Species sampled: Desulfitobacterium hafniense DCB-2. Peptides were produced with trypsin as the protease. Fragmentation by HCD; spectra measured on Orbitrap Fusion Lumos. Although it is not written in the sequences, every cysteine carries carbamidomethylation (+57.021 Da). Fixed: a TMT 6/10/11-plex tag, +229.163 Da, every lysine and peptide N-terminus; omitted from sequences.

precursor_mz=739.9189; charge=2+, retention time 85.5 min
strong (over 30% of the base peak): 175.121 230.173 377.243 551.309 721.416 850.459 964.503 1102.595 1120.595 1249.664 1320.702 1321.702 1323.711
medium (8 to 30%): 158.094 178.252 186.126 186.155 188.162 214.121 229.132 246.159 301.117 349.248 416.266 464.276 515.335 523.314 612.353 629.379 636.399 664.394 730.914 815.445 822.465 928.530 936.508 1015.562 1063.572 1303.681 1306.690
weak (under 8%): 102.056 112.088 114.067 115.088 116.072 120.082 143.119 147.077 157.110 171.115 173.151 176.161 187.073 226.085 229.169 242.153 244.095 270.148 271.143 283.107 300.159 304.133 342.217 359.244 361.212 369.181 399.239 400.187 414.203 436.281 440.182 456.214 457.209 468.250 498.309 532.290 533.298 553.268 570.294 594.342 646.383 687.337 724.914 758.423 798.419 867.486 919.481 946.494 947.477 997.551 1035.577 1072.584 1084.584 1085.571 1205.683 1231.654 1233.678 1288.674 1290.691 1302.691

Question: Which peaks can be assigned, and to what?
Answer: y1 +R (175.121), y2 +A (246.159), y3 +I (359.244), y4 +G (416.266), y5 +V (515.335), y6 +N (629.379), y7 +E (758.423), y8 +G (815.445), y9 +L (928.530), y10 +S (1015.562), y11 +S (1102.595), b1 +F (377.243), b2 +S (464.276), b3 +S (551.309), b4 +L (664.394), b5 +G (721.416), b6 +E (850.459), b7 +N (964.503), b8 +V (1063.572), b9 +G (1120.595), b10 +I (1233.678), y1-H2O (157.110), y1-NH3 (158.094), y2-NH3 (229.132), y3-NH3 (342.217), y4-NH3 (399.239), y5-NH3 (498.309), y6-NH3 (612.353), y8-NH3 (798.419), y10-H2O (997.551), y11-H2O (1084.584), y11-NH3 (1085.571), b3-H2O (533.298), b4-H2O (646.383), b7-H2O (946.494), b7-NH3 (947.477), a1 (349.248), a2 (436.281), a3 (523.314), a4 (636.399), a6 (822.465), a7 (936.508), a8 (1035.577), a10 (1205.683), precursor-H2O^2+ (730.914), int. LG-CO (143.119), int. LG (171.115), int. NV-CO (186.126), int. GE (187.073), int. NV (214.121), int. EN-H2O (226.085), int. GIA (242.153), int. EN (244.095), int. NVG (271.143), int. GEN-H2O (283.107), int. LGE (300.159), int. GEN (301.117), int. GENV (400.187), int. LGEN (414.203), imm E (102.056), imm R-NH3 (112.088), imm F (120.082), cleaved tag (230.173)

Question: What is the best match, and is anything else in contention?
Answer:
* FSSLGENVGIAR (secure)